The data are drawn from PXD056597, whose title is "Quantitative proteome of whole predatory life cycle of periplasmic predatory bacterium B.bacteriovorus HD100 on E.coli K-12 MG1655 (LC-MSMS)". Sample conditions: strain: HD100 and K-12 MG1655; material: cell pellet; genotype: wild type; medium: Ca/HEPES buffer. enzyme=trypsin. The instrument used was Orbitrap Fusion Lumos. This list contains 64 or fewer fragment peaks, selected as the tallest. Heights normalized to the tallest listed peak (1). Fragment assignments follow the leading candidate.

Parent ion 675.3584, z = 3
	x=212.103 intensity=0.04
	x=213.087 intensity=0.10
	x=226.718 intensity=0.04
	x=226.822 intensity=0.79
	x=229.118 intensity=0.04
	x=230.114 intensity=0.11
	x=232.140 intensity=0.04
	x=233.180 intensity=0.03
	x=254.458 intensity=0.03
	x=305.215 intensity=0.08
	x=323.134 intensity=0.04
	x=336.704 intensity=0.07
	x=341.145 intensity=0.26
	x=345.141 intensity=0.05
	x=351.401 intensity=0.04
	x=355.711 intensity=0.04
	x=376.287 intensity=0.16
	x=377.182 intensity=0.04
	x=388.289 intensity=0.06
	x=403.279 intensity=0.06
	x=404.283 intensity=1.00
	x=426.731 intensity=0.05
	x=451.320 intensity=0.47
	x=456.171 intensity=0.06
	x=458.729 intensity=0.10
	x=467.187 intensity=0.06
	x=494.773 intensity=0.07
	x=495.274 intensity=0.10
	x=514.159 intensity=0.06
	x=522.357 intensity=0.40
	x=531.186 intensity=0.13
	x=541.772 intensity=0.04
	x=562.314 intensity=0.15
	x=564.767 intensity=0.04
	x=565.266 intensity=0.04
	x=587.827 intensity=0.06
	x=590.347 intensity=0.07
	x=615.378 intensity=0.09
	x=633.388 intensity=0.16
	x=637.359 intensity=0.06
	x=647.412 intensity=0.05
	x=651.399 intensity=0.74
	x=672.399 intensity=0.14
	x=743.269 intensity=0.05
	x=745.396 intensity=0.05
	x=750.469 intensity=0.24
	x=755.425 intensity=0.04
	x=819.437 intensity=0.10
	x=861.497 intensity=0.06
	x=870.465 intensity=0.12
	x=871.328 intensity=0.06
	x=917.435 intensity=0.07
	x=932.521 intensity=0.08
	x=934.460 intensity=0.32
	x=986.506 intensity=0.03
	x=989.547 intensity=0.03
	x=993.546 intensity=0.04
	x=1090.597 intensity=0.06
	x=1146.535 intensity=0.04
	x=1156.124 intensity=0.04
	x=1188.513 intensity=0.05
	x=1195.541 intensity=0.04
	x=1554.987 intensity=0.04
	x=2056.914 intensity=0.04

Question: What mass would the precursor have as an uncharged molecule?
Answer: 2023.053 Da, obtained as 3 × (m/z − 1.00728).

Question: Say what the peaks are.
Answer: 451.32: y1 | 522.36: y2 | 651.40: y3 | 750.47: y4 | 993.55: y6 | 1090.60: y7 | 404.28: b1 | 615.38: b3 | 672.40: b4 | 819.44: b5 | 934.46: b6 | 1146.54: b8 | 633.39: y3-H2O | 861.50: y5-NH3 | 870.47: b6-CH4SO | 917.44: b6-NH3 | 376.29: a1 | 212.10: internal PN | 213.09: internal DP | 229.12: internal VE | 341.15: internal PDQ | 456.17: internal DPDQ | 531.19: internal PNGM(+15.99)D | 305.22: cleaved tag

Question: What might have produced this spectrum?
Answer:
1. (+304.21)-VPNGM(+15.99)DPDQVEAK(+304.21) (very high, 99%)

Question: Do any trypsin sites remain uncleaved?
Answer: It has none.

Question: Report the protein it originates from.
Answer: Oligoribonuclease (Bd1346, Q6MNB4), residues 70 to 82.

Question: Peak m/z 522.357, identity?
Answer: m/z 522.357 corresponds to y2, i.e. the last 2 residues (AK), charge 1+.